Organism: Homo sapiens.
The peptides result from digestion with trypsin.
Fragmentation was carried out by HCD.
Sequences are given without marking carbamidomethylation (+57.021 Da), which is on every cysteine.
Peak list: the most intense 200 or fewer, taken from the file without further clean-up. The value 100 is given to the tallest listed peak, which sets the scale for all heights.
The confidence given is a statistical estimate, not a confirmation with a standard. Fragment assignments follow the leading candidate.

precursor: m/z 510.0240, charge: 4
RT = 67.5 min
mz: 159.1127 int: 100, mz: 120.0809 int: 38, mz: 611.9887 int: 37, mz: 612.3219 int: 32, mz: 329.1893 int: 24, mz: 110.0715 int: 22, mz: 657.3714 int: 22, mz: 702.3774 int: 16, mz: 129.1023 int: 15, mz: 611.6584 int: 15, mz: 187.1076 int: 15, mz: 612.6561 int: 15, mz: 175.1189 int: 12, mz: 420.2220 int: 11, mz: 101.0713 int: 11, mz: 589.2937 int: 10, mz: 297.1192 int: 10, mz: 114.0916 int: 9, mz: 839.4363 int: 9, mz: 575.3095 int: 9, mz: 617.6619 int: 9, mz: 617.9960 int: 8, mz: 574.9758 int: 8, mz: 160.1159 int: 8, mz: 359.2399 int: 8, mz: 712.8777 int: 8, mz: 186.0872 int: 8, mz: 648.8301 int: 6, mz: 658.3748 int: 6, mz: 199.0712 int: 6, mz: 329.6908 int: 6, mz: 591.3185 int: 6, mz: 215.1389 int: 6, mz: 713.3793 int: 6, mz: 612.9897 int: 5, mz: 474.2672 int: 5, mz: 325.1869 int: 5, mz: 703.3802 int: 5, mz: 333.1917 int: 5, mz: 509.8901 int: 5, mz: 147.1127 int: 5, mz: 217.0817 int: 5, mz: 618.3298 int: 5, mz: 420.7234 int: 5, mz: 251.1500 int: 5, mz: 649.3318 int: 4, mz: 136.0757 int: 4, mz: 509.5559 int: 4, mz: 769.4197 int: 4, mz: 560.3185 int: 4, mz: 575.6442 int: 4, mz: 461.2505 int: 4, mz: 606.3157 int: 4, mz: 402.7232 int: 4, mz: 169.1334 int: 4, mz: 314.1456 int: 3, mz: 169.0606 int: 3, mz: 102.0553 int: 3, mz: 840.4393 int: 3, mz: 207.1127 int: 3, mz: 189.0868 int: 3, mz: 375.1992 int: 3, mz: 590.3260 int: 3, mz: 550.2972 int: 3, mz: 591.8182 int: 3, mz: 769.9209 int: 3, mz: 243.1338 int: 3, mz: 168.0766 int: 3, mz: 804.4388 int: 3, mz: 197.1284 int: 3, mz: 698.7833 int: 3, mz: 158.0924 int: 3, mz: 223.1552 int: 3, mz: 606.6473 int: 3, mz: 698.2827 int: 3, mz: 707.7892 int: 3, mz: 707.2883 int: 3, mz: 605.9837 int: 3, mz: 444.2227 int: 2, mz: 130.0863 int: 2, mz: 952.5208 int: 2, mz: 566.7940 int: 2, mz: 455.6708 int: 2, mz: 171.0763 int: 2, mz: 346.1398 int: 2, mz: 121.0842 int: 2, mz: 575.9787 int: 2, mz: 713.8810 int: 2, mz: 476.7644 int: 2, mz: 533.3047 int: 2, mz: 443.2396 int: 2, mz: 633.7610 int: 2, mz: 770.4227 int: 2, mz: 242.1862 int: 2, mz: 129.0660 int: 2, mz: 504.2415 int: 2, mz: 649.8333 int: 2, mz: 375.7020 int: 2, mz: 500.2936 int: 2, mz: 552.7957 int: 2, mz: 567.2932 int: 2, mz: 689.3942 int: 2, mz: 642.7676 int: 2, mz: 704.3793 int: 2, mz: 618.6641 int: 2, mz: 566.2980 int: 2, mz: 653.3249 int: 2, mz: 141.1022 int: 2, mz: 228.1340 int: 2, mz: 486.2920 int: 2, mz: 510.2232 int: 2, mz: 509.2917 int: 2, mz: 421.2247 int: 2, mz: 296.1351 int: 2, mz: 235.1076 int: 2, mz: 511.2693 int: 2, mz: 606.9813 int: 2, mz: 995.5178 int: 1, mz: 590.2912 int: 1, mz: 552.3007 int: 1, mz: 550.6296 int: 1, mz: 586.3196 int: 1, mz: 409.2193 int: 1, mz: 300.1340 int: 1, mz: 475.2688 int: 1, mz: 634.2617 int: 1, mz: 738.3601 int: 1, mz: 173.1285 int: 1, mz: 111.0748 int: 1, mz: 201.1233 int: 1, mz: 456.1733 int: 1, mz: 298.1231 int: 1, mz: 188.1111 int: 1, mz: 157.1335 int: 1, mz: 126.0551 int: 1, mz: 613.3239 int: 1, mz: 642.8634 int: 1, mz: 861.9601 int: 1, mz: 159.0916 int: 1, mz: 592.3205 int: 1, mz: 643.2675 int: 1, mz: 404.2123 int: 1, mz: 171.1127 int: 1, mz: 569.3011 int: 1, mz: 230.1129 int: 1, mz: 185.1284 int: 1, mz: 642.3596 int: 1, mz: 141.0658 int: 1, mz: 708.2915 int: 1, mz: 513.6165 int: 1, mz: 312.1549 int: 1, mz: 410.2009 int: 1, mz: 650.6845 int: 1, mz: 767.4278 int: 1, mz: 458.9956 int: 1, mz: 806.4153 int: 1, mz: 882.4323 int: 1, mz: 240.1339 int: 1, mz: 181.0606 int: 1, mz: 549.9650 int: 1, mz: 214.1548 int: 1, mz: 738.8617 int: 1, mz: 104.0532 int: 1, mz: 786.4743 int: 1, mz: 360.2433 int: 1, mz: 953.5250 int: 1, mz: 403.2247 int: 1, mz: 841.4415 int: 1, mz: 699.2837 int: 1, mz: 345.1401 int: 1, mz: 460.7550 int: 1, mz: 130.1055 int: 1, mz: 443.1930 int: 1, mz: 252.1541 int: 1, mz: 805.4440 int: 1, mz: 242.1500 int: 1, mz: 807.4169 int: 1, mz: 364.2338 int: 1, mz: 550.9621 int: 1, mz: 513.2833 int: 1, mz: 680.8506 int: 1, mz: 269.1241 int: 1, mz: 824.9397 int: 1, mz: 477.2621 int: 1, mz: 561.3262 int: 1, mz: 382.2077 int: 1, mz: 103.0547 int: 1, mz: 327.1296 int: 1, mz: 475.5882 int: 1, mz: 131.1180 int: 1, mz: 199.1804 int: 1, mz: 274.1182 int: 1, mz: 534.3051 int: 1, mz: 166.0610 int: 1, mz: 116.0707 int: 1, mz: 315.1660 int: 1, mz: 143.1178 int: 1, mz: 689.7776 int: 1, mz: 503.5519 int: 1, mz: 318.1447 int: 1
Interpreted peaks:
mz,ion
175.12,y_1 +R
359.24,y_3 +AL
474.27,y_4 +D
589.29,y_5 +D
702.38,y_6 +L
839.44,y_7 +H
420.22,y_7^2
952.52,y_8 +L
476.76,y_8^2
591.32,y_10^2 +TQ
648.83,y_11^2 +D
712.88,y_12^2 +K
475.59,y_12^3
769.42,y_13^2 +L
513.28,y_13^3
861.96,y_15^2 +GQ
574.98,y_15^3
617.66,y_16^3 +Q
650.68,y_17^3 +V
187.11,b_2 +SV
315.17,b_3 +Q
158.09,y_1-17
824.94,y_14-17^2
159.11,a_2
157.13,int AL-28
185.13,int AL
186.09,int QG
189.09,int DT-28
199.07,int DT-18
214.15,int QL-28
217.08,int DT
223.16,int LH-28
228.13,int VQ
230.11,int TQ
242.15,int QL
242.19,int LK
251.15,int LH
314.15,int QGQ
327.13,int DTQ-18
345.14,int DTQ
364.23,int LHL
101.07,immonium Q
110.07,immonium H
111.07,immonium H+i
160.12,a_2+i
188.11,b_2+i
252.15,int LH+i
360.24,y_3+i
420.72,y_7^2+i
421.22,y_7^2+2i
475.27,y_4+i
477.26,y_8^2+i
513.62,y_13^3+i
575.31,y_15^3+i
575.64,y_15^3+2i
575.98,y_15^3+3i
591.82,y_10^2+i
592.32,y_10^2+2i
618.00,y_16^3+i
618.33,y_16^3+2i
618.66,y_16^3+3i
649.33,y_11^2+i
649.83,y_11^2+2i
703.38,y_6+i
704.38,y_6+2i
713.38,y_12^2+i
713.88,y_12^2+2i
769.92,y_13^2+i
770.42,y_13^2+2i
840.44,y_7+i
841.44,y_7+2i
953.53,y_8+i
Leading candidate: SVQGQLKDTQLHLDDALR
Confidence in the match: 99%
Elemental formula: C86H145N27O30 | Monoisotopic mass: 2036.0651 Da | Share of listed intensity explained: 47% | Cleavages seen: 14 of 17 | Observed mass: 2036.067 Da